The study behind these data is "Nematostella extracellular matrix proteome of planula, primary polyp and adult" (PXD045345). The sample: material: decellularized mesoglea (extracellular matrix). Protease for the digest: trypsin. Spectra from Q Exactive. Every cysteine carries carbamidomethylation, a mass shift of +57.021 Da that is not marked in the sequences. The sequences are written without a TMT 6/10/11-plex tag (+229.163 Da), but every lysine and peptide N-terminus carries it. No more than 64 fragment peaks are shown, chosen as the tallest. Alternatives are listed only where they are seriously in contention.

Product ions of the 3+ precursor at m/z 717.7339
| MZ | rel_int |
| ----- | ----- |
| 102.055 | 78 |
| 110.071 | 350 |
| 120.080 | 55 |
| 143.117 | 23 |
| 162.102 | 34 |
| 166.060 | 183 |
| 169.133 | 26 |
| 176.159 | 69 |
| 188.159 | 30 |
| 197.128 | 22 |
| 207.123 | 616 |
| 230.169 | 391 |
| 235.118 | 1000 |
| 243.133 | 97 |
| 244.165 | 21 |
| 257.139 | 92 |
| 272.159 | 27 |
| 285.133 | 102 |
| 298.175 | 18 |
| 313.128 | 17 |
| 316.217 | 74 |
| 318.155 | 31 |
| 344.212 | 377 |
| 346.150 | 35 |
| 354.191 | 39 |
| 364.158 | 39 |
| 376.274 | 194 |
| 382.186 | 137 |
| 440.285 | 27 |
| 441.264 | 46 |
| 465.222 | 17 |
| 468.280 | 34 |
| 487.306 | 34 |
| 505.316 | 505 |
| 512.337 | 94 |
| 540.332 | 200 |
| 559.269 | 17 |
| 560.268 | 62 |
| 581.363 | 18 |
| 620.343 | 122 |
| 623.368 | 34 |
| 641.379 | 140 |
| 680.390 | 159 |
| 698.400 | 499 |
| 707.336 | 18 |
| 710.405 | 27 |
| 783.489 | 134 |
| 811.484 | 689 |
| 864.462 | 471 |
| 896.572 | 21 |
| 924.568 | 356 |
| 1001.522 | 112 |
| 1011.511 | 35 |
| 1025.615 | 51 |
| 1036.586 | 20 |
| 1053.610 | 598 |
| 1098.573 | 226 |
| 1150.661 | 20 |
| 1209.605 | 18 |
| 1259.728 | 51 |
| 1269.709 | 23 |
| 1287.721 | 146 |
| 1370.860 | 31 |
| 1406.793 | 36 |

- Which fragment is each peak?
  internal PH = 235.118; b6 = 811.484; internal PH-CO = 207.123; b8 = 1053.610; y2 = 505.316; b5 = 698.400; y5 = 864.462; cleaved tag = 230.169; b1 = 344.212; b7 = 924.568; immonium H = 110.071; y7 = 1098.573; b3 = 540.332; y1 = 376.274; b5-H2O = 680.390; b10 = 1287.721; b4 = 641.379; internal PHF = 382.186; a6 = 783.489; y3 = 620.343; y6 = 1001.522; internal HF = 285.133; internal LE = 243.133; a3 = 512.337; internal HF-CO = 257.139; immonium E = 102.055; a1 = 316.217; immonium F = 120.080; a10 = 1259.728; a8 = 1025.615; b2 = 441.264; internal EPH = 364.158; internal EPH-H2O = 346.150; y2-H2O = 487.306; b4-H2O = 623.368; internal PVTGI = 468.280; internal TGI = 272.159; internal PV-CO = 169.133; b10-H2O = 1269.709; internal PV = 197.128; a7 = 896.572; b9 = 1150.661; b8-NH3 = 1036.586; internal PVT = 298.175; y8-H2O = 1209.605; internal PVTGIL = 581.363

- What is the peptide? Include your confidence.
  NPVTGILEPHFPDEK (confidence 0.99)

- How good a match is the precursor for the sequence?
  The calculated m/z equals 717.7332; accordingly, the error equals +1.0 ppm.

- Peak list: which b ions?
  b1, b2, b3, b4, b5, b6, b7, b8, b9 and b10.

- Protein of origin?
  Anoctamin (NEMVEDRAFT_v1g79192, A7REV0), residues 363 to 377.

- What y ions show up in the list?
  y1, y2, y3, y5, y6 and y7.